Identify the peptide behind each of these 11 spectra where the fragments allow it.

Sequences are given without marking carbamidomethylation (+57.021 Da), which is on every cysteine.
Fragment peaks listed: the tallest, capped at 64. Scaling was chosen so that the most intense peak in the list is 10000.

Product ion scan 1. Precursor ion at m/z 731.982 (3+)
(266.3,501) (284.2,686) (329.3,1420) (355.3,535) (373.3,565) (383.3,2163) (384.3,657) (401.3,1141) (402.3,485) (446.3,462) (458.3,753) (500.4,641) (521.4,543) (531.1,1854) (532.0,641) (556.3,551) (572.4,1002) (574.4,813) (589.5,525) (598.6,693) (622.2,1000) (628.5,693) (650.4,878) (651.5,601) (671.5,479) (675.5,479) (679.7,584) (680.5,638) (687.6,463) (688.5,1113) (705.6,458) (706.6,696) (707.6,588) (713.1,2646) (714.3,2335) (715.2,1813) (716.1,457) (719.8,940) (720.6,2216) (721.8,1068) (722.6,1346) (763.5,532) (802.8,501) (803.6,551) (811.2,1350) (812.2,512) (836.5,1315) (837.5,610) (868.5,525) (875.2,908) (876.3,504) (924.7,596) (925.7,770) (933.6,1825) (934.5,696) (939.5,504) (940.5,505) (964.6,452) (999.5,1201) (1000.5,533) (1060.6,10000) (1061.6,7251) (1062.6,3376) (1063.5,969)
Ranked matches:
  DTQTGAYMAGAGAYTYNEPGR (prob. 0.99)
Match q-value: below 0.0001
Marked peaks: 933.6: b18^2, 329.3: y3, 811.2: y15^2, 836.5: y7, 999.5: y8, 572.4: y5, 875.2: y17^2, 574.4: b6, 925.7: y18^2, 458.3: y4, 628.5: y12^2, 837.5: y7 iso1, 556.3: b6-H2O, 1000.5: y8 iso1, 868.5: b8, 939.5: b9, 446.3: b4

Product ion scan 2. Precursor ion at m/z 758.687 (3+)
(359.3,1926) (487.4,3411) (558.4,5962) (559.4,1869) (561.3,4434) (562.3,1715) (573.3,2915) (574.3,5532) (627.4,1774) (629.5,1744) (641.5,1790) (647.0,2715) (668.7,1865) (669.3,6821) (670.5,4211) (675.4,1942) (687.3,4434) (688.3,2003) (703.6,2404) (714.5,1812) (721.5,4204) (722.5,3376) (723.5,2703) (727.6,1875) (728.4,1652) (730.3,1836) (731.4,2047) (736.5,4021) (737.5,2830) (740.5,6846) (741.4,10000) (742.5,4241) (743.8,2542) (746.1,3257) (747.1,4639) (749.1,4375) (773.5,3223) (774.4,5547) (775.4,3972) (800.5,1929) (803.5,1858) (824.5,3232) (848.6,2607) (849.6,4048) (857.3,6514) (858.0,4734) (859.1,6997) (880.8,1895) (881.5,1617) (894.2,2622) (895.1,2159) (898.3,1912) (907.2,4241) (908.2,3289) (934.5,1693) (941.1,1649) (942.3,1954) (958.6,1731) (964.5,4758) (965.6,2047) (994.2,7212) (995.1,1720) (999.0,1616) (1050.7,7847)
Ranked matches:
  YNAIVNQMGM[Oxidation]TADQYAQALR (prob. 0.65)
  YNGILNQMGM[Oxidation]TADQYAQALR (prob. 0.25)
  YNAIVNQM[Oxidation]GMTADQYAQALR (prob. 0.05)
Marked peaks, assuming the first: 1050.7: b19^2, 994.2: b18^2, 859.1: b15^2, 857.3: y15^2, 558.4: y5, 964.5: y8, 561.3: b5, 907.2: y16^2, 721.5: y6, 849.6: y7, 736.5: y13^2, 487.4: y4, 647.0: b12-H2O^2, 848.6: y15-H2O^2, 965.6: y8 iso1, 675.4: b6, 800.5: y14^2, 359.3: y3, 559.4: y5 iso1, 803.5: b7, 958.6: b17^2, 562.3: b5 iso1, 934.5: b8, 999.0: y18^2

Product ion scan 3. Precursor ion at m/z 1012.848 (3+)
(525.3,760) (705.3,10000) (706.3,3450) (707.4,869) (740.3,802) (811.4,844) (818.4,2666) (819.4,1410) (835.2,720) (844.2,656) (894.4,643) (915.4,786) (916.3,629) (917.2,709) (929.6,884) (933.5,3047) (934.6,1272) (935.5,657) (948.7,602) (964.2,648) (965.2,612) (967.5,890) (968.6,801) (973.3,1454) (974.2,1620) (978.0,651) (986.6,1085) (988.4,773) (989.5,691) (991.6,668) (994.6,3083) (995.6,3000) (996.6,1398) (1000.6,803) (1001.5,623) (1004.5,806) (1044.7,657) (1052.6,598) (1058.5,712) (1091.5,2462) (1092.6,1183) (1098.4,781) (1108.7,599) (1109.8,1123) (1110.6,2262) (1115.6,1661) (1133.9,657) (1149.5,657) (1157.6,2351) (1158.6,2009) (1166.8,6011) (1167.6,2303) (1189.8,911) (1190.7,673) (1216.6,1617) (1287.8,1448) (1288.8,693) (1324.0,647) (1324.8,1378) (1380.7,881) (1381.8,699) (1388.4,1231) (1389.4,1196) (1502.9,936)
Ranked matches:
  KFNQLATEVENTVVLCVSADLPFAQSR (prob. 0.50)
  KFNQLATEIDNTVVLCVSADLPFAQSR (prob. 0.40)
Marked peaks, assuming the first: 705.3: y6, 1166.8: b21^2, 706.3: y6 iso1, 994.6: y18-H2O^2, 933.5: y8, 818.4: y7, 1091.5: y10, 1157.6: b21-H2O^2, 973.3: b17^2, 819.4: y7 iso1, 934.6: y8 iso1, 1388.4: b25^2, 1092.6: y10 iso1, 1109.8: b20^2, 1004.5: y9, 844.2: b15^2, 1108.7: y20-H2O^2, 1052.6: b19^2

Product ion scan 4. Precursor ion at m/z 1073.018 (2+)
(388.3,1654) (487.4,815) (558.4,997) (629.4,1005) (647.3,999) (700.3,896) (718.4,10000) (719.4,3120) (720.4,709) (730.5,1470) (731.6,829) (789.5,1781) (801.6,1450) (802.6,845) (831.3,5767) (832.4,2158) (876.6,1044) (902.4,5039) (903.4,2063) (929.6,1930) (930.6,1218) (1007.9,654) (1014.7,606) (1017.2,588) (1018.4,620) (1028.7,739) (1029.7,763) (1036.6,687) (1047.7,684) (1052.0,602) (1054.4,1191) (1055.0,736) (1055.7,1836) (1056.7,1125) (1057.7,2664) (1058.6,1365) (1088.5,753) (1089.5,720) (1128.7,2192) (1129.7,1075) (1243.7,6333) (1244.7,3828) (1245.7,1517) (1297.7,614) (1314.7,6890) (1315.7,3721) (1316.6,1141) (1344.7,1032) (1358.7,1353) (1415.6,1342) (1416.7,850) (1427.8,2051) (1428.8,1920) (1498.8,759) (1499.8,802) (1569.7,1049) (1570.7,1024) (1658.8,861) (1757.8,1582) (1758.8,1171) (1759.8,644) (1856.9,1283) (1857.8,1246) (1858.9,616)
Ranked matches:
  [Gln->pyro-Glu]-QEYDQALADAQQATAAVVAAK (prob. 0.99)
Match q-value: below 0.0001
Marked peaks: 718.4: b6, 1314.7: y14, 1243.7: y13, 831.3: b7, 902.4: b8, 1244.7: y13 iso1, 1315.7: y14 iso1, 719.4: b6 iso1, 1057.7: y11, 1128.7: y12, 832.4: b7 iso1, 903.4: b8 iso1, 1427.8: y15, 929.6: y10, 1428.8: y15 iso1, 388.3: y4, 1757.8: b17, 730.5: y8, 801.6: y9, 1058.6: y11 iso1, 1415.6: b13, 1856.9: b18, 1857.8: b18 iso1, 930.6: y10 iso1, 1758.8: b17 iso1, 1129.7: y12 iso1, 1569.7: b15-H2O, 1344.7: b12, 629.4: y7, 647.3: b5, 558.4: y6, 700.3: b6-H2O, 1658.8: b16, 1416.7: b13 iso1, 802.6: y9 iso1, 731.6: y8 iso1, 487.4: y5, 1088.5: b10, 1297.7: y14-NH3

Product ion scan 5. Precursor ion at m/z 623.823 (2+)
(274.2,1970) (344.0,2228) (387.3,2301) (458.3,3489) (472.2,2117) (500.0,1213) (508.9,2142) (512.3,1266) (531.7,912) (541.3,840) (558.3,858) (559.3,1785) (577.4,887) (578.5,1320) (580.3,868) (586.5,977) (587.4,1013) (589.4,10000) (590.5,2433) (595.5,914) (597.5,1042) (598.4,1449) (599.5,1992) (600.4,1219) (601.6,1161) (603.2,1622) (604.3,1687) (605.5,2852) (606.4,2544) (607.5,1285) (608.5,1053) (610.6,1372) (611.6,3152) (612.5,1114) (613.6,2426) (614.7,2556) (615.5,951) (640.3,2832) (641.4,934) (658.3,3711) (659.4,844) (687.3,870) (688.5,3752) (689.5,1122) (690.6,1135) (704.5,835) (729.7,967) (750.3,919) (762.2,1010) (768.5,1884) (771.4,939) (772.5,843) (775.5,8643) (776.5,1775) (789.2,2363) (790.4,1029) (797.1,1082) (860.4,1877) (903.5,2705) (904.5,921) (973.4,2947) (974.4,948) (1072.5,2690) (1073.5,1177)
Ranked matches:
  DDLQSVMALVR (prob. 0.99)
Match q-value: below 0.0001
Marked peaks: 589.4: y5, 775.5: y7, 688.5: y6, 658.3: b6, 458.3: y4, 973.4: b9, 640.3: b6-H2O, 903.5: y8, 1072.5: b10, 590.5: y5 iso1, 387.3: y3, 344.0: b3, 508.9: y9^2, 472.2: b4, 274.2: y2, 860.4: b8, 559.3: b5, 776.5: y7 iso1, 1073.5: b10 iso1, 689.5: y6 iso1, 974.4: b9 iso1, 771.4: b7-H2O, 641.4: b6-H2O iso1, 904.5: y8 iso1, 659.4: b6 iso1, 541.3: b5-H2O

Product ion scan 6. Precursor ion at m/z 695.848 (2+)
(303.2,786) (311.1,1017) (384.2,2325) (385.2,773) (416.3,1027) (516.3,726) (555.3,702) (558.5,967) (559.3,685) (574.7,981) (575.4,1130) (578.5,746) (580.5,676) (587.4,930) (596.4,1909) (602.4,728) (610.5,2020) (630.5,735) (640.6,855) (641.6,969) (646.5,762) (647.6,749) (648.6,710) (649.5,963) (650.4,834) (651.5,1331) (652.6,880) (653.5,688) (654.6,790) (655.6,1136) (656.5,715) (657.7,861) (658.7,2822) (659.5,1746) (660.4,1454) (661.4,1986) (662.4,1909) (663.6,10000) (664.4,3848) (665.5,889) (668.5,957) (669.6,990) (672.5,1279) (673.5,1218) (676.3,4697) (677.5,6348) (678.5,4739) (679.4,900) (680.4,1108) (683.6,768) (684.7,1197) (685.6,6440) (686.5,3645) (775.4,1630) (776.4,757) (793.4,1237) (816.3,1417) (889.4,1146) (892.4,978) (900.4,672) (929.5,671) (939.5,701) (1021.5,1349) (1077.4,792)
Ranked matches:
  AQGIEVLM[Oxidation]DDRK (prob. 0.99)
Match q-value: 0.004
Marked peaks: 596.4: y10^2, 775.4: y6-H2O, 1021.5: y8, 793.4: y6, 680.4: y5, 892.4: y7, 303.2: y2, 516.3: y4-NH3

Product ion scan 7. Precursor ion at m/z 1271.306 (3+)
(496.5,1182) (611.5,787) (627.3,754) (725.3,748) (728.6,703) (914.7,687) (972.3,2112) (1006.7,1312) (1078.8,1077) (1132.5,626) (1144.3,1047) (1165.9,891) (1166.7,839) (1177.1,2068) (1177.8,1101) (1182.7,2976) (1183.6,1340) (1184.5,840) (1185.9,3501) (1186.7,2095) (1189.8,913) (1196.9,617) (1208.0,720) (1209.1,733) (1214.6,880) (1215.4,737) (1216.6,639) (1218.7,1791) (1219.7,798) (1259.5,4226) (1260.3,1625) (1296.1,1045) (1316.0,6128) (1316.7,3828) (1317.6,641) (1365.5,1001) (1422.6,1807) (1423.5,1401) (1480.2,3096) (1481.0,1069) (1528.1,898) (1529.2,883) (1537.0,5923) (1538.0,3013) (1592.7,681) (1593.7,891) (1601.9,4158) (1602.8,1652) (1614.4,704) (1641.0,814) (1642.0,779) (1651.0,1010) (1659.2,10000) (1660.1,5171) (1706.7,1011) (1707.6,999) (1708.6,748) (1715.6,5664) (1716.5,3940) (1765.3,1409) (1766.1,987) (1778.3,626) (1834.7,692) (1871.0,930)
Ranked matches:
  AVIVLDENDNVIFSQLVDEITHEPDYDAALNVLK (prob. 0.99)
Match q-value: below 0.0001
Marked peaks: 1659.2: y29^2, 1316.0: y23^2, 1537.0: y27^2, 1715.6: y30^2, 1259.5: y22^2, 1185.9: y21^2, 1480.2: y26^2, 1182.7: b11, 972.3: y17^2, 1422.6: y25^2, 1218.7: y11, 1765.3: y31^2, 1183.6: b11 iso1, 1006.7: y9, 496.5: b5, 1144.3: y30^3, 1706.7: y30-H2O^2 or y30-NH3^2, 1365.5: y24^2, 1871.0: y33^2, 1528.1: y27-H2O^2, 1641.0: b15-NH3, 1219.7: y11 iso1, 611.5: b6, 1642.0: b15-NH3 iso1, 728.6: y7, 914.7: y16^2

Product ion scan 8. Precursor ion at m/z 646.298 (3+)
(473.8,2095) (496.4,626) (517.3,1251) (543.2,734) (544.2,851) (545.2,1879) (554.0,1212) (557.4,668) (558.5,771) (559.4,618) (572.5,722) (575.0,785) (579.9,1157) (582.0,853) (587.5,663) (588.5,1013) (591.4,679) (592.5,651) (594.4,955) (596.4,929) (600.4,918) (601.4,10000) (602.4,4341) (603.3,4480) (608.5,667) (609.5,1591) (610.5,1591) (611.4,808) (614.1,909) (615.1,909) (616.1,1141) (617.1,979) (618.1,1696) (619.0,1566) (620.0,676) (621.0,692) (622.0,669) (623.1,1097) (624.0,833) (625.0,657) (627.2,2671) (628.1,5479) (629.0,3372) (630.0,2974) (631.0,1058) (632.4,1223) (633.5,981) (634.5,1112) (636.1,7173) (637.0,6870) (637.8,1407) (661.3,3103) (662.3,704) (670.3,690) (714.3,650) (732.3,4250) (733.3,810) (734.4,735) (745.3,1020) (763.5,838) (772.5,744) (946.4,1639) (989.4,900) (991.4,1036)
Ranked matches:
  YTEPAVAGDSPDSPFQQK (prob. 0.90)
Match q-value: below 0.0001
Marked peaks: 603.3: y11^2, 732.3: b7, 661.3: b6, 946.4: y8, 517.3: y9^2, 991.4: b10, 544.2: b5-H2O, 733.3: b7 iso1, 575.0: y10^2, 772.5: y15^2, 662.3: b6 iso1, 714.3: b7-H2O, 496.4: b10^2

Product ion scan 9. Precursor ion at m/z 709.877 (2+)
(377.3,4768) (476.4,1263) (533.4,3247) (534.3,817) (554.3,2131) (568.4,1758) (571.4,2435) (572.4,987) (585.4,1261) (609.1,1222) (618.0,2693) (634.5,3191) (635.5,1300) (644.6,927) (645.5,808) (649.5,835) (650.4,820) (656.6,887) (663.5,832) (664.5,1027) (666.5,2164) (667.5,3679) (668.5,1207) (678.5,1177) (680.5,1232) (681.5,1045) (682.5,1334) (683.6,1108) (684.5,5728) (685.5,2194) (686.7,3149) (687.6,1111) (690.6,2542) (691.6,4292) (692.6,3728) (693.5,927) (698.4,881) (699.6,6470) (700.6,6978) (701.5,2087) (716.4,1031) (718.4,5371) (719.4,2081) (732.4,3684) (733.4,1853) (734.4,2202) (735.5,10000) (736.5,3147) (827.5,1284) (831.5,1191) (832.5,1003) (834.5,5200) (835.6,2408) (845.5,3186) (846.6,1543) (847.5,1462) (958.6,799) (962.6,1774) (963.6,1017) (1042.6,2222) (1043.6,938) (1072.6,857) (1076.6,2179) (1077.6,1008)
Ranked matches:
  IASANQVTTGVTTR (prob. 0.99)
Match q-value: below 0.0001
Marked peaks: 735.5: y7, 700.6: precursor-H2O^2, 684.5: b7, 834.5: y8, 377.3: y3, 533.4: y5, 634.5: y6, 736.5: y7 iso1, 618.0: y12^2, 835.6: y8 iso1, 1042.6: b11, 685.5: b7 iso1, 1076.6: y10, 666.5: b7-H2O, 962.6: y9, 568.4: b6-NH3, 635.5: y6 iso1, 476.4: y4, 585.4: b6, 963.6: y9 iso1, 1077.6: y10 iso1, 1043.6: b11 iso1, 534.3: y5 iso1

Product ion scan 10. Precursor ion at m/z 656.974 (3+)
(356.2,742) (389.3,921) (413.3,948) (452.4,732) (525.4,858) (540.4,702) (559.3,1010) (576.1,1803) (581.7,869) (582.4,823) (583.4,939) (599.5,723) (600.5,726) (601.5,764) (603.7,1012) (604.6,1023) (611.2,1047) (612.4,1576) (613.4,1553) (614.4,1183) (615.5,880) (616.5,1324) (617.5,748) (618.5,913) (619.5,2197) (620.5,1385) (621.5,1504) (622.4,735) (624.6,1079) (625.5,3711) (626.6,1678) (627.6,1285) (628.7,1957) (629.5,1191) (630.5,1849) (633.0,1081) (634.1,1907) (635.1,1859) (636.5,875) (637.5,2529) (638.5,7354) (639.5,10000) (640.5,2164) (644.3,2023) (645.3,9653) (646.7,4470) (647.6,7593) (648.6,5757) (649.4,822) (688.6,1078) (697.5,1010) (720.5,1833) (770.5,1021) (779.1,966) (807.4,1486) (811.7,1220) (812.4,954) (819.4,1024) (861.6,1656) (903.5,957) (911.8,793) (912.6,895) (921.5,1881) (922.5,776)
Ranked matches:
  QGNIYAGDTQNSTSNAVTK (prob. 0.99)
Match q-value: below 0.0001
Marked peaks: 647.6: b6, 625.5: b12^2, 619.5: y6, 921.5: y9, 720.5: y7, 576.1: y11^2 or b5, 861.6: b17^2, 807.4: y8, 819.4: b8, 697.5: y14^2, 779.1: y15^2, 413.3: b4, 922.5: y9 iso1, 601.5: y6-H2O

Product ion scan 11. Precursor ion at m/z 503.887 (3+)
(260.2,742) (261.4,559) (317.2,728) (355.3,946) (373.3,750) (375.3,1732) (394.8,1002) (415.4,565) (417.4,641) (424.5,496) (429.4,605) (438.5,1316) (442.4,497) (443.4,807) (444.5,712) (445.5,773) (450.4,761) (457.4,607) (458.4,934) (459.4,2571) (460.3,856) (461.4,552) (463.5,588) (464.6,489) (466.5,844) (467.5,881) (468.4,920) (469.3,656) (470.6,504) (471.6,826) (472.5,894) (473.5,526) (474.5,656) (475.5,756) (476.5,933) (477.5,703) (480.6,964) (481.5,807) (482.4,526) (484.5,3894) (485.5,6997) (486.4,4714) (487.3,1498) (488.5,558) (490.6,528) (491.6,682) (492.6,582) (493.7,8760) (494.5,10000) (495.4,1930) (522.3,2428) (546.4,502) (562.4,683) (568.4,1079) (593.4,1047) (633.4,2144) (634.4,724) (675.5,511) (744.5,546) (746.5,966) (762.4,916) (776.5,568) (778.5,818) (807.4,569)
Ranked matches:
  KHYDEDEAFAER (prob. 0.90)
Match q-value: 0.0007
Marked peaks: 494.5: b8^2, 459.4: b7^2, 522.3: y4, 375.3: y3, 568.4: b9^2, 593.4: y5, 394.8: b6^2, 429.4: b3

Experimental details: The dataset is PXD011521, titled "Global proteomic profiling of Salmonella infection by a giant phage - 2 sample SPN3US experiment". Protein digestion was performed with trypsin. Instrument: LTQ Orbitrap Velos. Expect fragment mass errors of up to 0.5 m/z.